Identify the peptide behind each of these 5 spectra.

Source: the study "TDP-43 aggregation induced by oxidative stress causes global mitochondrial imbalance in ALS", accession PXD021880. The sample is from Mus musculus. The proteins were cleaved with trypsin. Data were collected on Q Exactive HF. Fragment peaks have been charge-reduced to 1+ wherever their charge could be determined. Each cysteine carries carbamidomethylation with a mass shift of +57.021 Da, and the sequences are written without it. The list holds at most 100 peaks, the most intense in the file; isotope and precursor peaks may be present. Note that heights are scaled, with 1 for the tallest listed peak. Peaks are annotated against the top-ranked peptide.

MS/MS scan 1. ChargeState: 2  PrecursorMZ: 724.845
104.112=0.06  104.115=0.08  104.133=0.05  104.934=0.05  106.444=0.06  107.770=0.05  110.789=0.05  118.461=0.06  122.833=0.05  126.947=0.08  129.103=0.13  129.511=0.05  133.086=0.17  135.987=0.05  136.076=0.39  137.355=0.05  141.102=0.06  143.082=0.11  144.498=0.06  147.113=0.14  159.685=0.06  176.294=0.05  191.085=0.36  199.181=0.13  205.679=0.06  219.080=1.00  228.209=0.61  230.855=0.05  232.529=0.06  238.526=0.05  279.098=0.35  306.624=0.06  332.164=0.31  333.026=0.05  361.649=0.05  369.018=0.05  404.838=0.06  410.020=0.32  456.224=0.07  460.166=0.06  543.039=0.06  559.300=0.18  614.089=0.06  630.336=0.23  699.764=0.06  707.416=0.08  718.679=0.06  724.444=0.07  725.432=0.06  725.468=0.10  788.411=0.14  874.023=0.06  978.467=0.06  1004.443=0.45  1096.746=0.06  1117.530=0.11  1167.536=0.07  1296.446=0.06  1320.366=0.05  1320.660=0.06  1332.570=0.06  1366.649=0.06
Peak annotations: 559.300 y4, 630.336 y5 +A, 1004.443 y9, 1117.530 y10 +I, 219.080 b2 +SM, 332.164 b3 +I, 191.085 a2, 456.224 int APWT
Candidate: SMIIGDSDAPWTR
Estimated probability: 0.90

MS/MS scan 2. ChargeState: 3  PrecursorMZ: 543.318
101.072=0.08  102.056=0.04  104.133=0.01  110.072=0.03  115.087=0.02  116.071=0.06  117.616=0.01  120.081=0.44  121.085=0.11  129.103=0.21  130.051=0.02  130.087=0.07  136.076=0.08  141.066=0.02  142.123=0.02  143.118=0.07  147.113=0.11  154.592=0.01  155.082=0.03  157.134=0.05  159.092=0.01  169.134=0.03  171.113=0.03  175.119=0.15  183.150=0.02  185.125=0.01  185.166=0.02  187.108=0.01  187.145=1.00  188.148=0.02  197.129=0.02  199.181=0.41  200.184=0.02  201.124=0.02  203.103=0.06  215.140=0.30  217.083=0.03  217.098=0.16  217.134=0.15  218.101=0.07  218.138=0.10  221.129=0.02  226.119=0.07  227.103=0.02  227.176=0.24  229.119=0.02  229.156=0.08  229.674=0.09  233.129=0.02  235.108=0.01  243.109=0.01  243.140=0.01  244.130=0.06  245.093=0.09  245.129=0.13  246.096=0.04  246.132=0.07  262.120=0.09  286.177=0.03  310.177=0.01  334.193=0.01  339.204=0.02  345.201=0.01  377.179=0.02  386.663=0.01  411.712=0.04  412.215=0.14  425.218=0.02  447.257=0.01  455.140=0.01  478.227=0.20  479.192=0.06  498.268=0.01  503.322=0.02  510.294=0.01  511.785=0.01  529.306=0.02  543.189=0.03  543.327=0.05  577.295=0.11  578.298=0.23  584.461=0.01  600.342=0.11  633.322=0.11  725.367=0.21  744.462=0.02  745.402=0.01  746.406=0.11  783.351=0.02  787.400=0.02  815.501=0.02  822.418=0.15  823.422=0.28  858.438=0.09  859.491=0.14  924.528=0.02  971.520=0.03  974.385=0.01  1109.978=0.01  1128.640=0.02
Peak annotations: 147.113 y1 +K, 503.322 y4 +KVE, 744.462 y6 +LQ, 815.501 y7 +A, 529.306 y9++ +NQ, 1128.640 y10 +A, 600.342 y11++ +A, 215.140 b2 +TL, 129.103 y1-H2O, 130.087 y1-NH3, 197.129 b2-H2O, 187.145 a2, 286.177 int TLA, 101.072 Q immonium, 102.056 E immonium, 188.148 a2 isotope
Candidate: TLTLAANQALQKVEK
Estimated probability: 0.99

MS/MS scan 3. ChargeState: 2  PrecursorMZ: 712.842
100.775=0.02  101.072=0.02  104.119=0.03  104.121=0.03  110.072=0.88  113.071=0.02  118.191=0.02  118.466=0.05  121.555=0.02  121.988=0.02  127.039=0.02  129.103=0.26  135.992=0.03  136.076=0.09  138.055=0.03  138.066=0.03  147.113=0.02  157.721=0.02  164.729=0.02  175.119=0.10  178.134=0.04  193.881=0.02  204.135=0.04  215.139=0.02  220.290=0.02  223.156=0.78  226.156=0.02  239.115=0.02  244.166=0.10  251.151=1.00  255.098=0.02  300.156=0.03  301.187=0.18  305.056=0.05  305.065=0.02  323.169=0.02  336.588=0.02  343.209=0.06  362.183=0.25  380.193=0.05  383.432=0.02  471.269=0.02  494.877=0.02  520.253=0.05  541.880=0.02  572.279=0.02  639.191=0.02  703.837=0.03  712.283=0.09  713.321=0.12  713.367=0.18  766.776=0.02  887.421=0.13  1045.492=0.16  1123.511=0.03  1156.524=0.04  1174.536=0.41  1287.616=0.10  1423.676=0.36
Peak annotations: 175.119 y1 +R, 343.209 y3 +PA, 471.269 y4 +Q, 887.421 y8, 1045.492 y10 +GT, 1174.536 y11 +E, 1287.616 y12 +L, 251.151 b2 +HL, 380.193 b3 +E, 1156.524 y11-H2O, 362.183 b3-H2O, 520.253 b5-H2O, 223.156 a2, 703.837 parent-H2O++, 300.156 int LEG, 101.072 Q immonium, 110.072 H immonium
Candidate: HLEGTSEEAQPAR
Estimated probability: 0.99

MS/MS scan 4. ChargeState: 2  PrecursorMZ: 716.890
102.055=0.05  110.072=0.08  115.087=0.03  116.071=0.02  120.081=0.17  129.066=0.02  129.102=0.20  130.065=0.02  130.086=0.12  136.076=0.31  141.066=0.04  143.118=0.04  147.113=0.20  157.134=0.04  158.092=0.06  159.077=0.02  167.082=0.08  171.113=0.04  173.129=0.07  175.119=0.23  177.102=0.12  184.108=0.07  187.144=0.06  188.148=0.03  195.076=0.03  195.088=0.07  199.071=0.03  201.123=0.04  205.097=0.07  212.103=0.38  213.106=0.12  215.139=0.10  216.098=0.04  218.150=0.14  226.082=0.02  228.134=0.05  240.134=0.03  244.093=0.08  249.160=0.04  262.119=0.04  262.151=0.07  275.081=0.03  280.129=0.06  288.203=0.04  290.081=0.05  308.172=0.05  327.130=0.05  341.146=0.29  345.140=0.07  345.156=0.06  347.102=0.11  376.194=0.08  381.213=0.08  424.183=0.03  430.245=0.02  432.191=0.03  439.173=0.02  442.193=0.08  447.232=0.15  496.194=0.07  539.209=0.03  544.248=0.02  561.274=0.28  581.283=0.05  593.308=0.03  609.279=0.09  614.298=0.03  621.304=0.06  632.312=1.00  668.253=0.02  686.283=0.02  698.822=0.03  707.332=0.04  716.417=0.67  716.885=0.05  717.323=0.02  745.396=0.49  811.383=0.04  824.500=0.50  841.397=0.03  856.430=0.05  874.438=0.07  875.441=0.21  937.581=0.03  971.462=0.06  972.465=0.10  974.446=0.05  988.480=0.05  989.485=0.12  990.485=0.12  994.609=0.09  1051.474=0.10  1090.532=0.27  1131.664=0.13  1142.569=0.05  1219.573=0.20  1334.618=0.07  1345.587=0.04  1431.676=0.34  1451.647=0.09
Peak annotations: 175.119 y1 +R, 824.500 y8, 937.581 y9 +L, 994.609 y10 +G, 1131.664 y11 +H, 439.173 b3 +WDH, 496.194 b4 +G, 609.279 b5 +L, 158.092 y1-NH3, 581.283 a5, 716.885 parent++, 110.072 H immonium
Candidate: WDHGLPSAPLLAR
Estimated probability: 0.90

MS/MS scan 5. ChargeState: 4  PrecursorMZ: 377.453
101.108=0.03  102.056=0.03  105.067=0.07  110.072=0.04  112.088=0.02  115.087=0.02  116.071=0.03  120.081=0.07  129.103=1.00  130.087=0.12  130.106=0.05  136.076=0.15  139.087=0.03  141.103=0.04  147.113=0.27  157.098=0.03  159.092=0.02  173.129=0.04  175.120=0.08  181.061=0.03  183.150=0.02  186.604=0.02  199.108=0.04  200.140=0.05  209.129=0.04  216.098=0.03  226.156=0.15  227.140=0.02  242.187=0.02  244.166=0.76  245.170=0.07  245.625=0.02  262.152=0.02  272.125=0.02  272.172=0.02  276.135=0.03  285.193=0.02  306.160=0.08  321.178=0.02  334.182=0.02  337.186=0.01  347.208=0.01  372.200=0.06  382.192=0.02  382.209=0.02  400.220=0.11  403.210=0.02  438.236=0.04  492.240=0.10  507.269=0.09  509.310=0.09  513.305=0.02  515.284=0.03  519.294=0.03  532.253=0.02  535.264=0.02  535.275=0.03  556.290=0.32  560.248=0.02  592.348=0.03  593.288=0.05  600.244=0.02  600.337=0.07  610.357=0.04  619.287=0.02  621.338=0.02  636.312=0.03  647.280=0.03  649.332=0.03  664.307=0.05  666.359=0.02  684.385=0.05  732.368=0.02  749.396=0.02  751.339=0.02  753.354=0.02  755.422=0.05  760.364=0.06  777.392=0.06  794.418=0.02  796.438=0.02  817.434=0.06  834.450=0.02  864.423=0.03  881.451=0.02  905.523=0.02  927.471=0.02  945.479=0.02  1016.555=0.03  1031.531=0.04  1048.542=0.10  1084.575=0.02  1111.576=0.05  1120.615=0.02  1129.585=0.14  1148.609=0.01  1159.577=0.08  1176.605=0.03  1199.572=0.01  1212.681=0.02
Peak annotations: 147.113 y1 +K, 244.166 y2 +P, 515.284 y5 +GVD, 216.098 b2 +SQ, 372.200 b3 +R, 186.604 b3++, 535.264 b4 +Y, 664.307 b5 +E, 751.339 b6 +S, 864.423 b7 +L, 1148.609 b10 +KGV, 129.103 y1-H2O, 130.087 y1-NH3, 226.156 y2-H2O, 227.140 y2-NH3, 647.280 b5-NH3, 1031.531 b9-H2O, 507.269 a4, 636.312 a5, 1120.615 a10, 272.125 int GVD, 285.193 int KGV, 400.220 int KGVD, 101.108 K immonium, 102.056 E immonium, 112.088 R-NH3 immonium, 136.076 Y immonium, 130.106 y1-H2O isotope, 245.170 y2 isotope
Candidate: SQRYESLKGVDPK
Estimated probability: 0.99